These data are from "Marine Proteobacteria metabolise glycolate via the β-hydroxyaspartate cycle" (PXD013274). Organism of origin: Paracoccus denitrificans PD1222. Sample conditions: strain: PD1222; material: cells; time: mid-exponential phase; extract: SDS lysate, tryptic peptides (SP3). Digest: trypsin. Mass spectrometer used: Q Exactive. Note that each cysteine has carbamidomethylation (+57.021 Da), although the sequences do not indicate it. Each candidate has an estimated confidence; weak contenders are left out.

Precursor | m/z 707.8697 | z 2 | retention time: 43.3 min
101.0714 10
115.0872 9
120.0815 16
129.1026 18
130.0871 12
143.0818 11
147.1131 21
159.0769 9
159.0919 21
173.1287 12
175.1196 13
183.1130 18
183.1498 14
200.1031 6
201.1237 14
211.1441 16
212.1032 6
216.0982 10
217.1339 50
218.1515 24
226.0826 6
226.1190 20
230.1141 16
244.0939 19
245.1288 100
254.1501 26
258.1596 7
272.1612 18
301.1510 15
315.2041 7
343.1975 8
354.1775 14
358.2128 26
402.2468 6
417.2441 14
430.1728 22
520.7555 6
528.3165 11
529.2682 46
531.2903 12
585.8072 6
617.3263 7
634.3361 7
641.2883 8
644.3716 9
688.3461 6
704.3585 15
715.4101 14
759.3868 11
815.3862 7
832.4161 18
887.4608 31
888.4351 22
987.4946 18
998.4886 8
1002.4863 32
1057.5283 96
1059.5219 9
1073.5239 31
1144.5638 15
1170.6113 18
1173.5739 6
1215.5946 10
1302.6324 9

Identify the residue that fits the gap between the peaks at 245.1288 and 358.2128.
With a residue mass of 113.0841, leucine or isoleucine (L/I) matches the gap of 113.0840.

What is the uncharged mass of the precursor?
Multiplying (m/z − 1.00728) by 2 gives a neutral mass of 1413.725 Da.

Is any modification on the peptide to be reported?
The answer is no.

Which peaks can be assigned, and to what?
y1 147.1131, y2 218.1515, y4 417.2441, y6 617.3263, y7 704.3585, y8 832.4161, y10 1057.5283, y10++ 529.2682, y11 1170.6113, y11++ 585.8072, y12++ 634.3361, b2 245.1288, b3 358.2128, b9 998.4886, y1-H2O 129.1026, y1-NH3 130.0871, y2-NH3 201.1237, y8-NH3 815.3862, y10-NH3++ 520.7555, a2 217.1339, internal SA 159.0769, internal PL-CO 183.1498, internal AQ 200.1031, internal PL 211.1441, internal QS 216.0982, internal PQ 226.1190, internal PQQ 354.1775, internal PQQSAE 641.2883, immonium Q 101.0714, immonium F 120.0815

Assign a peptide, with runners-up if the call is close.
FPLPQQSAEAQAK [99%]
Probably mixed in: NEWVEACPNVAK/2 at m/z 708.83, with b2 244.0939, b3 430.1728, y5 528.3165, y6 688.3461, y7 759.3868, y9 987.4946, y10 1173.5739